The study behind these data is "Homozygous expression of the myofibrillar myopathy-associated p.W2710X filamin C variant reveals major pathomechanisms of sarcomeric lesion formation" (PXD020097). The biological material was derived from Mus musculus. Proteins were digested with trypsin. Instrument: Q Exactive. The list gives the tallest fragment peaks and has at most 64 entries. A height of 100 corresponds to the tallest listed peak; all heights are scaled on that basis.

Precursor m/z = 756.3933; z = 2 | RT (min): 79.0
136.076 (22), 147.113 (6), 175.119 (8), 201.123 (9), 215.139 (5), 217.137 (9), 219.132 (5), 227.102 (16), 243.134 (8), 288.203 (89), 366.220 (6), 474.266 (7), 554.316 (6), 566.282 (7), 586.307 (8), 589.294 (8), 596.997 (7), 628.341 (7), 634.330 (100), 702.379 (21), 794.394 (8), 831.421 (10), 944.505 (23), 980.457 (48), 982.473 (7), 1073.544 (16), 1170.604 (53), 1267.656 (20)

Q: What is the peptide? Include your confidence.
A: MLPPEIELDADLR
Probability: 99%

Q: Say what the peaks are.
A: 634.330 y11^2+, 288.203 y2, 1170.604 y10, 944.505 y8, 702.379 y6, 1267.656 y11, 227.102 PE internal, 1073.544 y9, 831.421 y7, 217.137 a2, 589.294 y5, 243.134 EI internal, 175.119 y1, 474.266 y4, 566.282 PPEIE internal, 215.139 EI-28 internal

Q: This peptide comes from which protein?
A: Titin (Ttn, A2ASS6), residues 23644 to 23656.

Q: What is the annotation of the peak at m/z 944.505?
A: The peak at m/z 944.505 comes from y8, that is, the last 8 residues (IELDADLR), charge 1+.

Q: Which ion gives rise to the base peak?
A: That peak, m/z 634.330, is y11^2+: the last 11 residues (PPEIELDADLR), charge 2+.